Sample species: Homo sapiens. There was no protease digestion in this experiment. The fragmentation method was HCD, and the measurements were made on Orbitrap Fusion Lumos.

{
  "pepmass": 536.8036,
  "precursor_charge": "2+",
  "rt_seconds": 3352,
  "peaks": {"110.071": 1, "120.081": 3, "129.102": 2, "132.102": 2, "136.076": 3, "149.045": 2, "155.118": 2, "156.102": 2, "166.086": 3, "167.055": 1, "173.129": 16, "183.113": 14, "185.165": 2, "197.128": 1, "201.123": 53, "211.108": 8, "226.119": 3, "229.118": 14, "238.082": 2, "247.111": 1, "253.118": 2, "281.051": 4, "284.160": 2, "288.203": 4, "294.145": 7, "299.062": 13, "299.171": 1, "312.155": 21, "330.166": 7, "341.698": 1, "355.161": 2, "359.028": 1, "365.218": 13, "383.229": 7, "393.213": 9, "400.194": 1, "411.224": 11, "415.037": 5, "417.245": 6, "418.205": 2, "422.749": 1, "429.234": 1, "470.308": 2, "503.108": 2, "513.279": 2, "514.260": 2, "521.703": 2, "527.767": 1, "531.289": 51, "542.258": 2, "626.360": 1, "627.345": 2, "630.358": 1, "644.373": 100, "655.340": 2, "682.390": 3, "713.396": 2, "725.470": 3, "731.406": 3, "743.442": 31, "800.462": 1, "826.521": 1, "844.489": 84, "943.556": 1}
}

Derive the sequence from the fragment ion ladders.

The precursor at m/z 536.8036 with charge 2+ has a neutral mass of 1071.593 Da.

The y ladder begins at 19.018 (water plus a proton) and is read from the C-terminus:
y1 132.102: +113.084 = L/I
y2 288.203: +156.101 = R
y3 417.245: +129.042 = E
y4 531.289: +114.044 = N
y5 644.373: +113.084 = L/I
y6 743.442: +99.069 = V
y7 844.489: +101.047 = T
y8 943.556: +99.067 = V
Spacing between the final y ion and MH+: 129.04 = E

b series, read from the N-terminus, starting from a proton (1.007):
b2 229.118: +228.111 = a gap that fits D + L/I, or E + V, or M + P (order open)
b3 330.166: +101.048 = T
b4 429.234: +99.068 = V

With a calculated mass of 1071.592 Da, EVTVINERL is the matched peptide. Telling L from I takes more than these masses.

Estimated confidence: very strong
What each peak is: 132.10 y1, 201.12 a2, 211.11 b2-H2O, 229.12 b2, 288.20 y2, 312.16 b3-H2O, 330.17 b3, 400.19 int. NER, 411.22 b4-H2O, 417.25 y3, 422.75 y7²⁺, 429.23 b4, 513.28 y4-H2O, 514.26 y4-NH3, 531.29 y4, 626.36 y5-H2O, 627.35 y5-NH3, 644.37 y5, 743.44 y6, 844.49 y7, 943.56 y8